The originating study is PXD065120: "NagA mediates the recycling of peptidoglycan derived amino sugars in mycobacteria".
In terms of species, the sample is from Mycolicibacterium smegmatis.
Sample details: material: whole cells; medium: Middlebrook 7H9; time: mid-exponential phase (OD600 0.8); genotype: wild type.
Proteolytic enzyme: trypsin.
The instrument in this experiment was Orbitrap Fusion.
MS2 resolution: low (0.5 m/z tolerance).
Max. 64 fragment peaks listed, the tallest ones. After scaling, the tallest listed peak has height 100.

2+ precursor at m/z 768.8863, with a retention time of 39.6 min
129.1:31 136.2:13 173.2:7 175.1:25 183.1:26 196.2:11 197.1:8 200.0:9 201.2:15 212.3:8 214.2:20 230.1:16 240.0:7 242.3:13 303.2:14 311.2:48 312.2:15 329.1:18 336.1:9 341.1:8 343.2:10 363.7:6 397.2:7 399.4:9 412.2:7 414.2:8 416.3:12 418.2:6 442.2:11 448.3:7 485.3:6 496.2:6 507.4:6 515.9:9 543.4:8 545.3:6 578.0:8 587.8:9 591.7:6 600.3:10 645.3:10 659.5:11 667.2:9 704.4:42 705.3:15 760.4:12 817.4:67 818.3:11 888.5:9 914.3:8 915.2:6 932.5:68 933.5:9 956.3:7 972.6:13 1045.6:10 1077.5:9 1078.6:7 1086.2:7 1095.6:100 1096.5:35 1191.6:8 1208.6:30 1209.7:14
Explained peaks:
y1 +R 175.1
y2 +Q 303.2
y3 +I 416.3
y4 +E 545.3
y7 +GTN 817.4
y8 +D 932.5
y9 +Y 1095.6
y10 +I 1208.6
b2 +VT 201.2
b3 +Q 329.1
b4 +I 442.2
y8-18 914.3
y9-18 1077.5
y10-17 1191.6
b2-18 183.1
b3-18 311.2
a2 173.2
a4 414.2
immonium Y 136.2
y7 isotope 818.3
y8 isotope 933.5
y9 isotope 1096.5
y10 isotope 1209.7
Putative peptide: VTQIYDGTNEIQR - very high, 99%
Calculated mass: 1535.7580 Da
Error: +0.0 ppm
Stretches of unproven order: V1-T2, G7-N9